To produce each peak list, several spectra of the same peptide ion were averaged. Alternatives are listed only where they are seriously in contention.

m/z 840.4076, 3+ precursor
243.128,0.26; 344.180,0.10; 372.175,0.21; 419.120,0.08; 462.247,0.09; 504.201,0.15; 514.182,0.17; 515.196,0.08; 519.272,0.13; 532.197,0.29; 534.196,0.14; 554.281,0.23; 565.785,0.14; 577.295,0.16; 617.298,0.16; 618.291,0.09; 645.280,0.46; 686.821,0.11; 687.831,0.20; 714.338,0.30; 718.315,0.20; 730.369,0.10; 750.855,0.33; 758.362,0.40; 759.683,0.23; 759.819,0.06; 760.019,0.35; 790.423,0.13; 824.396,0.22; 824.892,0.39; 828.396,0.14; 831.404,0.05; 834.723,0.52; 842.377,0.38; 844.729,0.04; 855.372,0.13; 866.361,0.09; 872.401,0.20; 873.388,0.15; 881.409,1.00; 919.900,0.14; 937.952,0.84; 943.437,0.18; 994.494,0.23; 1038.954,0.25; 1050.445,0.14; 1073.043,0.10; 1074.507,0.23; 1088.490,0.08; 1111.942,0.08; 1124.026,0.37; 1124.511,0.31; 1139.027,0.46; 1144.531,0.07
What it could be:
1. LEEC(+57.02)LLNFQNETTHASIGDISK, 0.99
Calculated mass: 2518.2010 Da; Explained intensity: 64%; Residues the ladder does not order: L1-E2, N10-H14, A15-I17, D19-K22
Fragment assignments: b2 (243.128), a3 (344.180), b3 (372.175), int EEC(+57.02) (419.120), y4 (462.247), a4 (504.201), b4-H2O (514.182), y5 (519.272), b4 (532.197), b5 (645.280), y13(2+) (686.821), a6 (730.369), y14(2+) (750.855), b6 (758.362), y20(3+) (759.683), y20(3+) M+1 (760.019), y8 (790.423), y15(2+) (824.396), y15(2+) M+1 (824.892), prec-NH3(3+) (834.723), b7-NH3 (855.372), b7 (872.401), y16(2+) (881.409), y17(2+) (937.952), y18(2+) (994.494), y19(2+) (1074.507), y20(2+) (1139.027)

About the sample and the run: Taxonomy: Zea mays. Fragmentation by CID.